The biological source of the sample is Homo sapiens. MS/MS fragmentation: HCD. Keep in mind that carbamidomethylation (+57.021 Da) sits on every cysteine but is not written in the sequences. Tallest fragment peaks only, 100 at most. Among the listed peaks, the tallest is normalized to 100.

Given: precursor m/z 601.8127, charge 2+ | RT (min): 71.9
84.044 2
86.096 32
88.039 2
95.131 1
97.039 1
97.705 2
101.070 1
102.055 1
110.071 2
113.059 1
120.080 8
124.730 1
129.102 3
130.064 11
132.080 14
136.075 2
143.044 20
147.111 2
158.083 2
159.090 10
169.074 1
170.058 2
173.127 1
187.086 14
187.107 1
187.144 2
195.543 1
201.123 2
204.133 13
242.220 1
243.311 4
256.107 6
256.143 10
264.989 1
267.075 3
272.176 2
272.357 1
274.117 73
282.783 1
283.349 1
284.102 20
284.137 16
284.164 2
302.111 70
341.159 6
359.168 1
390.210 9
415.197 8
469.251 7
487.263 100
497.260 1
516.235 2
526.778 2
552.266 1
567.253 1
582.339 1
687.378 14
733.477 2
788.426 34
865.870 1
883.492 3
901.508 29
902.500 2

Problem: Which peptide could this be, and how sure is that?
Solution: DWLTSIPWGK
Confidence: 0.99

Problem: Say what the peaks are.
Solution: imm. L/I 86.10, a1 88.04, y1-H2O 129.10, y1 147.11, imm. W 159.09, internal-SI-CO 173.13, y2-NH3 187.11, internal-SI 201.12, y2 204.13, internal-PW-CO 256.14, a2 274.12, b2-H2O 284.10, internal-PW 284.14, b2 302.11, internal-PWG 341.16, y3 390.21, b3 415.20, y4-H2O 469.25, y4 487.26, y6 687.38, y7 788.43, y8-H2O 883.49, y8 901.51

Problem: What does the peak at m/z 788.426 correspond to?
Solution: Assignment for m/z 788.426: y7, i.e. the last 7 residues (TSIPWGK), charge 1+.

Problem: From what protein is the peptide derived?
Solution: Lon protease homolog, mitochondrial (LONP1, P36776), residues 463 to 472.